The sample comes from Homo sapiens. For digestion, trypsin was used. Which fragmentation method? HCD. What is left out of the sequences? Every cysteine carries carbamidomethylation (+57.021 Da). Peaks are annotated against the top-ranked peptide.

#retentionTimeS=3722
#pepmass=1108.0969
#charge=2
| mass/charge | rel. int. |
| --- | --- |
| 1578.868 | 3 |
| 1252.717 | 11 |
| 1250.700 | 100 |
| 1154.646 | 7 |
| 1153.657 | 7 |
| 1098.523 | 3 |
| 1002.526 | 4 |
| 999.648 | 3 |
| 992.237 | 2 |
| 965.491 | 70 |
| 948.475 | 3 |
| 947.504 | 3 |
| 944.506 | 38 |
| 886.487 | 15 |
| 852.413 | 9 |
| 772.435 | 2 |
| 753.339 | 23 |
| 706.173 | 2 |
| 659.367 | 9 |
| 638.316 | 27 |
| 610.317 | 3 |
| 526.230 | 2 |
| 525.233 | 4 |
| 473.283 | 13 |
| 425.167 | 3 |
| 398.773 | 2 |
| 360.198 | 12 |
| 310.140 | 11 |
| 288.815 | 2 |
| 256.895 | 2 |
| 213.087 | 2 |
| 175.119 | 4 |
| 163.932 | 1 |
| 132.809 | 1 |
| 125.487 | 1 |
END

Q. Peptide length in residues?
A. 20 amino acid residues.

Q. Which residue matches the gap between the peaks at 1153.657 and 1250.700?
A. The gap comes to 97.043. The residue that fits is proline (P), residue mass 97.053.

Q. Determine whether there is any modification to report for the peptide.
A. No modifications to list.

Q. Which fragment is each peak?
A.
  175.119 y1
  360.198 y3
  473.283 y4
  659.367 y5
  886.487 y7
  1153.657 y10
  1250.700 y11
  1578.868 y14
  944.506 y17++
  852.413 b8
  965.491 b9
  948.475 b9-NH3
  213.087 int(DP)
  310.140 int(DPP)
  425.167 int(DPPD)
  525.233 int(PPDTN)
  638.316 int(PPDTNL)

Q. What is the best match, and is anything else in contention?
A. VIDPPDTNLPPGINLWLGQR [0.99]